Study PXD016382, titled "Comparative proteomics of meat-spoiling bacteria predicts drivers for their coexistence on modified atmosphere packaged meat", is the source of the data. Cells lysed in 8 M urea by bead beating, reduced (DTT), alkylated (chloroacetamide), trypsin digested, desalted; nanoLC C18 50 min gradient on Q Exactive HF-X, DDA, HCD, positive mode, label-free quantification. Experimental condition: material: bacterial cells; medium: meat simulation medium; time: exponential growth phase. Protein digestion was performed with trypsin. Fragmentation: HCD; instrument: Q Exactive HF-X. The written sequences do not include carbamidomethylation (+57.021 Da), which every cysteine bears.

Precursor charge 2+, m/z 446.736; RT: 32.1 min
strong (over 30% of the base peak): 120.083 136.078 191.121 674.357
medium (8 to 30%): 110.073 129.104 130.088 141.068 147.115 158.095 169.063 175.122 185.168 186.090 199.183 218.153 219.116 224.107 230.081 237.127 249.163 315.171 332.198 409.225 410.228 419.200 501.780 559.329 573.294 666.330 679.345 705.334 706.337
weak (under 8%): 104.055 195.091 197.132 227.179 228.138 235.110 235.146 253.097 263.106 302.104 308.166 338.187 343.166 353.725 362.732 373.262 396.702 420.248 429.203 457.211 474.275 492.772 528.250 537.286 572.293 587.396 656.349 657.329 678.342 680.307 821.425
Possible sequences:
* AFDNINAK (prob. 0.99)
Mods: none
Molecular formula: C39H61N11O13
Source protein: Aminopeptidase (BTBSAS_200005, A0A1D2L015)
Residues: 96-103
Taxon: Brochothrix thermosphacta
Measured neutral mass: 891.457 Da
Order not fixed by the main ion series: N4-I5
Marked peaks: 120.083 = immonium F | 129.104 = y1-H2O | 130.088 = y1-NH3 | 147.115 = y1 | 158.095 = internal NA-CO | 186.090 = internal NA | 191.121 = a2 | 218.153 = y2 | 219.116 = b2 | 228.138 = internal NI | 230.081 = internal DN | 235.110 = internal FD-CO | 263.106 = internal FD | 315.171 = y3-NH3 | 332.198 = y3 | 343.166 = internal DNI | 457.211 = internal DNIN | 559.329 = y5 | 656.349 = y6-H2O | 657.329 = y6-NH3 | 674.357 = y6 | 821.425 = y7